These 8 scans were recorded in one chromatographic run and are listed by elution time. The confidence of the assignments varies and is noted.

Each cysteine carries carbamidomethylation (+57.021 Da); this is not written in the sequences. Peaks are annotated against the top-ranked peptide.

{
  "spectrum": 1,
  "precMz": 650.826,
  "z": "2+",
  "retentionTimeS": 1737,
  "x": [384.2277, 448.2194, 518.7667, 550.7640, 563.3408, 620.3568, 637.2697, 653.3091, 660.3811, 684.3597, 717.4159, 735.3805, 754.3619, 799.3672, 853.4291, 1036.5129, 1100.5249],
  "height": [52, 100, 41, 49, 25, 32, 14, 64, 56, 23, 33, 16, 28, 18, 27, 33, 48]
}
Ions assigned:
448.2194 y4
684.3597 y6 +HV
799.3672 y7 +D
1100.5249 y10 +GMI
550.7640 y10^2
754.3619 b7
853.4291 b8 +V
384.2277 y4-64
620.3568 y6-64
735.3805 y7-64
518.7667 y10-64^2
Likeliest peptide: SIGMIDHVPGM(ox)K [90%]
PTMs: oxidation on M11 | Observed mass: 1299.637 Da | Residues the ladder does not order: S1-I2, G3-I5, P9-K12

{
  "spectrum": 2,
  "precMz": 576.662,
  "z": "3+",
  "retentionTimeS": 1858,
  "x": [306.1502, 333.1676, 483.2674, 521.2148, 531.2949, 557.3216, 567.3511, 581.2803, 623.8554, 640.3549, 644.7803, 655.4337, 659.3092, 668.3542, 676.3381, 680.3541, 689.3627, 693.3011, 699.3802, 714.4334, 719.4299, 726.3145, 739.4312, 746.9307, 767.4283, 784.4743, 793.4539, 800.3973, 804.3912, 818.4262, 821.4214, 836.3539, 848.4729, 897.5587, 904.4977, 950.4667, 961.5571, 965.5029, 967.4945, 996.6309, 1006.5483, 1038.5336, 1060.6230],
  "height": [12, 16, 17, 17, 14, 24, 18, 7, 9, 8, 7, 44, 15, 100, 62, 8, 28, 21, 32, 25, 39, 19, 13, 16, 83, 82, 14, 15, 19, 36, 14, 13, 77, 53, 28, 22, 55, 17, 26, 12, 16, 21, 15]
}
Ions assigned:
719.4299 y6
848.4729 y7 +E
961.5571 y8 +I
1060.6230 y9 +V
483.2674 b4
668.3542 b6 +GQ
767.4283 b7 +V
655.4337 y6-64
784.4743 y7-64
897.5587 y8-64
996.6309 y9-64
739.4312 a7
Likeliest peptide: HVVFGQVIEGM(ox)KLVR [90%]
PTMs: oxidation on M11 | Observed mass: 1726.964 Da | Residues the ladder does not order: H1-F4, G5-Q6, G10-R15

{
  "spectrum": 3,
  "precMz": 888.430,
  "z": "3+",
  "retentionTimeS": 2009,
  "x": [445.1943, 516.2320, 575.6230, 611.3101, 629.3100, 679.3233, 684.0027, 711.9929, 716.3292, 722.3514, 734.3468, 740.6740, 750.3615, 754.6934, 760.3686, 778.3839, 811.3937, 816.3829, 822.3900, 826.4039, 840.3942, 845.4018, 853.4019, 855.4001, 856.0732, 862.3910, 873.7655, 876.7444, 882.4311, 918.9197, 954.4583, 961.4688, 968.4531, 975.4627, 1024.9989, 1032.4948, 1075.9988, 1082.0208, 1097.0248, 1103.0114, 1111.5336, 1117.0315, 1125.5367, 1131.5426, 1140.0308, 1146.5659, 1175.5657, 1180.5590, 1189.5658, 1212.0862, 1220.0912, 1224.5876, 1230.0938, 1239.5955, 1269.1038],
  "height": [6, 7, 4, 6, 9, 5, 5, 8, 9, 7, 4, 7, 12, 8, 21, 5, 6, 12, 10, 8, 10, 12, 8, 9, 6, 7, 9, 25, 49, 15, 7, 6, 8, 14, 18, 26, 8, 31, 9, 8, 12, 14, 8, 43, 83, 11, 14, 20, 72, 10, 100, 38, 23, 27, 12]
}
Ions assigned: -
Likeliest peptide: no confident match
Observed mass: 2662.268 Da

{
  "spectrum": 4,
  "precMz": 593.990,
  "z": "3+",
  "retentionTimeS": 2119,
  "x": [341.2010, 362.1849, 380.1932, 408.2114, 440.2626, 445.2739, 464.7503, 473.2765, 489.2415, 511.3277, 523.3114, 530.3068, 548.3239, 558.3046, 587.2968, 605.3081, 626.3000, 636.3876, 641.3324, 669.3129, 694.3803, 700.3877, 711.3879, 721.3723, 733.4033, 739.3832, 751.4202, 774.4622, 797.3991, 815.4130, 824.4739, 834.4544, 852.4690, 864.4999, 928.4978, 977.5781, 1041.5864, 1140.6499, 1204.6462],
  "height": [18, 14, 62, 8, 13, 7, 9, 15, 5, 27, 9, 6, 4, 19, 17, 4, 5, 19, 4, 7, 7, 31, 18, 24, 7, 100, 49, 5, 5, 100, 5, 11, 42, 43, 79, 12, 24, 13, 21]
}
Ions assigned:
341.2010 y3 +GHK
440.2626 y4 +V
587.2968 y5 +M(ox)
700.3877 y6 +L
815.4130 y7 +D
408.2114 y7^2
928.4978 y8 +I
464.7503 y8^2
1041.5864 y9 +I
1204.6462 y10 +Y
380.1932 b3 +EHL
739.3832 b6 +PVY
852.4690 b7 +I
636.3876 y6-64
797.3991 y7-18
864.4999 y8-64
977.5781 y9-64
1140.6499 y10-64
362.1849 b3-18
558.3046 b5-18
721.3723 b6-18
834.4544 b7-18
711.3879 b12-18^2
824.4739 a7
473.2765 int(LPVY)
489.2415 int(IDLM(ox))
Likeliest peptide: EHLPVYIIDLM(ox)VGHK [99%]
PTMs: oxidation on M11 | Observed mass: 1778.948 Da | Residues the ladder does not order: E1-L3, P4-V5, G13-K15

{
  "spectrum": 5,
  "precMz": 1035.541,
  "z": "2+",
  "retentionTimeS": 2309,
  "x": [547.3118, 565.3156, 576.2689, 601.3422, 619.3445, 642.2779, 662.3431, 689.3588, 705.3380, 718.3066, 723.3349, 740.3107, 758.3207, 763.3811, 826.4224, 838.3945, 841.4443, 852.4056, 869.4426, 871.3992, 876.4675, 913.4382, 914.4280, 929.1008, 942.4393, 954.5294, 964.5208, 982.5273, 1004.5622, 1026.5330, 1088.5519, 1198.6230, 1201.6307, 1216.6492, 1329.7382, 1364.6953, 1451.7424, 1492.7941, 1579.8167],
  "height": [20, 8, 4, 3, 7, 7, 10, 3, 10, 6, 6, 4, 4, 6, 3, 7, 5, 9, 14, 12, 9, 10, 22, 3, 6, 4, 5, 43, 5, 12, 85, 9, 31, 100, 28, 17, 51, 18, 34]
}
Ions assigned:
547.3118 y5
662.3431 y6 +D
763.3811 y7 +T
876.4675 y8 +L
1088.5519 y10 +PD
1201.6307 y11 +L
1364.6953 y12 +Y
1451.7424 y13 +S
619.3445 b5
869.4426 b7 +SY
982.5273 b8 +L
601.3422 b5-18
689.3588 b6-17
852.4056 b7-17
964.5208 b8-18
841.4443 a7
954.5294 a8
1026.5330 prec-18^2
Likeliest peptide: KFETLSYLPDLTDSELAK [90%]
PTMs: none | Observed mass: 2069.067 Da | Residues the ladder does not order: K1-L5, P9-D10, S14-K18

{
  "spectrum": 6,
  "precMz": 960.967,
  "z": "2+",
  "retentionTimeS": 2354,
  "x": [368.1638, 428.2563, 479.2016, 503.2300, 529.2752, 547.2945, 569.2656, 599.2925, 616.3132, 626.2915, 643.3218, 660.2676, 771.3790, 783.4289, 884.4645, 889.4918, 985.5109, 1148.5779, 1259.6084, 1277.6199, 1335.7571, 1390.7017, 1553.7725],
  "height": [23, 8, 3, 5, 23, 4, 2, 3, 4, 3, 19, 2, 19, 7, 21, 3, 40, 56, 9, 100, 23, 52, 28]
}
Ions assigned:
529.2752 y5
643.3218 y6 +N
771.3790 y7 +Q
884.4645 y8 +L
985.5109 y9 +T
1148.5779 y10 +Y
1277.6199 y11 +E
1390.7017 y12 +I
1553.7725 y13 +Y
368.1638 b3 +GFY
1259.6084 y11-18
569.2656 int(YYIE)
Likeliest peptide: GFYYIEYTLQNPGEAR [99%]
PTMs: none | Observed mass: 1919.919 Da | Residues the ladder does not order: G1-Y3, P12-R16

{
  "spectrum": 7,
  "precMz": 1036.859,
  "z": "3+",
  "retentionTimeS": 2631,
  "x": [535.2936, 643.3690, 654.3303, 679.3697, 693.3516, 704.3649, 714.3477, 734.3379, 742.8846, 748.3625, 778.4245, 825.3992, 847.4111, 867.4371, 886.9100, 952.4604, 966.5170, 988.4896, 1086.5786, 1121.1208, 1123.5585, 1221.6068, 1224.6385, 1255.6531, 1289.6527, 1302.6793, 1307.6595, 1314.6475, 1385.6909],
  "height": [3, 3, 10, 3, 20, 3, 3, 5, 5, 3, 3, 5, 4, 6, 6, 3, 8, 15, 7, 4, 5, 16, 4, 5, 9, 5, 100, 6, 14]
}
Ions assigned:
825.3992 y7
1123.5585 y10 +GQI
1307.6595 y12 +PS
654.3303 y12^2
535.2936 b6
867.4371 b9 +GFQ
966.5170 b10 +V
1385.6909 b14
1289.6527 y12-18
Likeliest peptide: GPSPPVGFQVAANYVAM(ox)VPSGQIFDSSLEK [60%]
Observed mass: 3107.555 Da

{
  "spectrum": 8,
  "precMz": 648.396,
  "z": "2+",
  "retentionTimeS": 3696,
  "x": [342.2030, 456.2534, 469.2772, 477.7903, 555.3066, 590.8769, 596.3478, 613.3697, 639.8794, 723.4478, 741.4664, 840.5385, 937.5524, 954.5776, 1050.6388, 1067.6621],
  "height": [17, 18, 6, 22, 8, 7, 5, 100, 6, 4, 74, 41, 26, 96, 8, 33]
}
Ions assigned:
613.3697 y5
741.4664 y6 +K
840.5385 y7 +V
954.5776 y8 +N
477.7903 y8^2
1067.6621 y9 +I
590.8769 y10^2 +I
342.2030 b3 +DII
456.2534 b4 +N
596.3478 y5-17
723.4478 y6-18
937.5524 y8-17
469.2772 y8-17^2
1050.6388 y9-17
639.8794 prec-17^2
Likeliest peptide: DIINVKPLIDR [90%]
PTMs: none | Observed mass: 1294.777 Da | Residues the ladder does not order: P7-R11

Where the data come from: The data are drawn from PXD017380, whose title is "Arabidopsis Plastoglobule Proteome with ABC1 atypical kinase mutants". The sample material stems from Arabidopsis thaliana. The sample: strain: Col-0; time: 2.5 weeks growth; medium: soil, 16 hour photoperiod. For digestion, trypsin was used. The measurements were made on Q Exactive.